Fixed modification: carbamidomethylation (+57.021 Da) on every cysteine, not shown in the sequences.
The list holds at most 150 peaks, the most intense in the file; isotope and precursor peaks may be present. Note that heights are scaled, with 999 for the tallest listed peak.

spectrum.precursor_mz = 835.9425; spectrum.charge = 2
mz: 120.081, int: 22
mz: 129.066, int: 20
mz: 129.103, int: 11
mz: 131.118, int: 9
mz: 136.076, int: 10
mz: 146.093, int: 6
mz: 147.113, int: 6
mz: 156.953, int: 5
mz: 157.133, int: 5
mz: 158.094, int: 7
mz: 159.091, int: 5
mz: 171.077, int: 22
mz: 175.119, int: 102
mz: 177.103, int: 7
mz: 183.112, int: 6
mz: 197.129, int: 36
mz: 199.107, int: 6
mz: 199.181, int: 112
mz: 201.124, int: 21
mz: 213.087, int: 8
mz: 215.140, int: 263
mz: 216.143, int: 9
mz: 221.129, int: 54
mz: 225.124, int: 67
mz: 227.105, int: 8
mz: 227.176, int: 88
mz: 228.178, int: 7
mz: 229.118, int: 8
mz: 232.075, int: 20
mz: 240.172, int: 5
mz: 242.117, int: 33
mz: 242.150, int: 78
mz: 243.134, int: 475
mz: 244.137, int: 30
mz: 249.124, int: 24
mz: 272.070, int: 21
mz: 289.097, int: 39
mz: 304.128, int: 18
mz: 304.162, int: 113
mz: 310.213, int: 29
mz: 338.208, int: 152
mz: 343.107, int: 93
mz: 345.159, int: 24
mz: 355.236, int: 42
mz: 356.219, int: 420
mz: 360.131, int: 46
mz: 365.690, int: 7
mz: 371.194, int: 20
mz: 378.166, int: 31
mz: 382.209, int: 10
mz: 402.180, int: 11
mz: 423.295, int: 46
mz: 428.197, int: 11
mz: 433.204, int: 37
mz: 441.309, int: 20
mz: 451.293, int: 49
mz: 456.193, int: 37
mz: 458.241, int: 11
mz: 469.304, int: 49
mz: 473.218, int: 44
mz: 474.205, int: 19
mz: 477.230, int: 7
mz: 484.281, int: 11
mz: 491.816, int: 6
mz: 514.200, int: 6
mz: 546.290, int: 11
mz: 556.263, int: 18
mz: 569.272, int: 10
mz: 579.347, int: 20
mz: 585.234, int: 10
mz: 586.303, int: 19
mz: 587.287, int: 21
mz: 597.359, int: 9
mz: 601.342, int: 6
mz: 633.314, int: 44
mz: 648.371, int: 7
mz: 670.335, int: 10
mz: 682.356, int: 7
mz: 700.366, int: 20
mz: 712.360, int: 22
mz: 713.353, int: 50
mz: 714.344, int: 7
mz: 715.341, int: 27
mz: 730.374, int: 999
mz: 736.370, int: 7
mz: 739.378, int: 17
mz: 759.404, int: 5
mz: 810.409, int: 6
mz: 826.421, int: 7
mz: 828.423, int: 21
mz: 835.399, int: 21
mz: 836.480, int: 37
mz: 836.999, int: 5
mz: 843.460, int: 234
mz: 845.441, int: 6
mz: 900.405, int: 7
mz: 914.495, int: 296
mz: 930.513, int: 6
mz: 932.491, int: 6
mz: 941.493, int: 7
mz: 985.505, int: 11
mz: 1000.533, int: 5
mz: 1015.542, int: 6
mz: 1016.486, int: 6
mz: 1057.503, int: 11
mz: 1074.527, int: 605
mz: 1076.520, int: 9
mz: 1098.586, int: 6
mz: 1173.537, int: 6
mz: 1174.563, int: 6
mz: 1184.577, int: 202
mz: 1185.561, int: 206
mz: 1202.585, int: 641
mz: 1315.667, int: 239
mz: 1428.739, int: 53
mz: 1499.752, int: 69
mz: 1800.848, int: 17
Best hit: EILIQCALPSLEER
Estimated probability: 0.99
Close rivals: n/a
Elemental formula: C72H123N19O24S
Cleavages seen: 11 of 13
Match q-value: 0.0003
Observed mass: 1669.870 Da
Order not shown by the fragments: E1-I2, P9-S10
Annotated peaks: 158.094: y1-NH3 | 175.119: y1 | 183.112: SL-H2O internal | 199.181: IL-CO internal | 201.124: SL internal | 215.140: a2 | 216.143: a2+i | 225.124: b2-H2O | 227.176: IL internal | 228.178: IL internal+i | 232.075: CA internal | 242.150: IQ internal | 243.134: b2 | 244.137: b2+i | 289.097: QC internal | 304.162: y2 | 338.208: b3-H2O | 345.159: CAL internal | 355.236: LIQ internal | 356.219: b3 | 360.131: QCA internal | 402.180: IQC internal | 433.204: y3 | 441.309: a4 | 451.293: b4-H2O | 469.304: b4 | 473.218: IQCA internal | 546.290: y4 | 556.263: PSLEE internal | 579.347: b5-H2O | 597.359: b5 | 712.360: y6-H2O | 713.353: y6-NH3 | 730.374: y6 | 739.378: b6-H2O | 828.423: b7 | 843.460: y7 | 914.495: y8 | 1057.503: y9-NH3 | 1074.527: y9 | 1184.577: y10-H2O | 1185.561: y10-NH3 | 1202.585: y10 | 1315.667: y11

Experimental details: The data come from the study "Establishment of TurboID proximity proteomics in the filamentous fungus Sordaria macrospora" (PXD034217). The sample originates from Sordaria macrospora. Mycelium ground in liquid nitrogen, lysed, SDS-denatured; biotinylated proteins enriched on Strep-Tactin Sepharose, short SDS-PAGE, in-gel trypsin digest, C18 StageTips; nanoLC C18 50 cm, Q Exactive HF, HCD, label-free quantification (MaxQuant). The digestion used trypsin. Spectra were acquired on Q Exactive HF. Multiply charged fragments may be listed at their singly charged m/z, since the data were charge-deconvoluted.